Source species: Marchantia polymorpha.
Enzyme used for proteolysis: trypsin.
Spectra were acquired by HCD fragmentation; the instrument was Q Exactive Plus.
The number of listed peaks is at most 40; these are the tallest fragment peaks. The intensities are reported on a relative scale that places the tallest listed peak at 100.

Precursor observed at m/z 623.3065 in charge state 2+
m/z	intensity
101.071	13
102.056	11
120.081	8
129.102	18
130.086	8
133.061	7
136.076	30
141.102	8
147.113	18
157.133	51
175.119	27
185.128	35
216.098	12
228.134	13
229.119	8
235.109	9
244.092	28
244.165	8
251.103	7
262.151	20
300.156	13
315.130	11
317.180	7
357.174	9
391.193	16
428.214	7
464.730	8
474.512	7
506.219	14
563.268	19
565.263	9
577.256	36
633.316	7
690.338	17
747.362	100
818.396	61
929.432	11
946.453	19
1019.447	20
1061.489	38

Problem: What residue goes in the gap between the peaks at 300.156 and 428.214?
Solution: Spacing 128.058 -> glutamine (Q), residue mass 128.059.

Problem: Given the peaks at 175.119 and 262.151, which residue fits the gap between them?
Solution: For a gap of 87.032, the match is serine (S), with residue mass 87.032.

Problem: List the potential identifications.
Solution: ALDQAGLADESR (near certain)

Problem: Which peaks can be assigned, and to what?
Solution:
y1 +R: 175.12
y2 +S: 262.15
y3 +E: 391.19
y4 +D: 506.22
y5 +A: 577.26
y6 +L: 690.34
y7 +G: 747.36
y8 +A: 818.40
y9 +Q: 946.45
y10 +D: 1061.49
b2 +AL: 185.13
b3 +D: 300.16
b4 +Q: 428.21
y9-NH3: 929.43
y9-H2O^2+: 464.73
a2: 157.13
int. DQ-CO: 216.10
int. LD: 229.12
int. DQ: 244.09
int. DQA: 315.13
int. LDQ: 357.17
imm. Q: 101.07
imm. E: 102.06